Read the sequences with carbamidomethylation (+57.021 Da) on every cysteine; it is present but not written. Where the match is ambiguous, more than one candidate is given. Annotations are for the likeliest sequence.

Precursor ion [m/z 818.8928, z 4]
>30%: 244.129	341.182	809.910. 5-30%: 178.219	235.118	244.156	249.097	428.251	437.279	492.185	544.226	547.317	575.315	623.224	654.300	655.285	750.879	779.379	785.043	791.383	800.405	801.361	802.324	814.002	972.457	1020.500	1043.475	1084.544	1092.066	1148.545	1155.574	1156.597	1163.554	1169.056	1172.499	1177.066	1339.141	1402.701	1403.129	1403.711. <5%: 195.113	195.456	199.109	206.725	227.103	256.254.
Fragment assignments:
y(2) 244.129
y(3) 341.182
b(2) 249.097
b(4) 492.185
b(5) 623.224
b(21)^2+ 1148.545
b(22)^2+ 1177.066
b(22)^3+ 785.043
y(2)-NH3 227.103
internal-PP 195.113
Candidates: {"[Gln->pyro-Glu]-QHQDMPAPRPPGPRPAPPQQEGPPEQQPPQ": "60%"}

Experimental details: organism=Homo sapiens. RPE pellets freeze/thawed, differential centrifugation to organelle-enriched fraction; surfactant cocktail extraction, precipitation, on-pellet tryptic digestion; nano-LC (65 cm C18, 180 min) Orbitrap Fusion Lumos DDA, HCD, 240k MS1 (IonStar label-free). Sample conditions: material: retinal pigment epithelium, organelle-enriched fraction; clinical group: no AMD (Minnesota Grading System stage 1). Proteins were cut into peptides with trypsin. Data acquired on Orbitrap Fusion Lumos.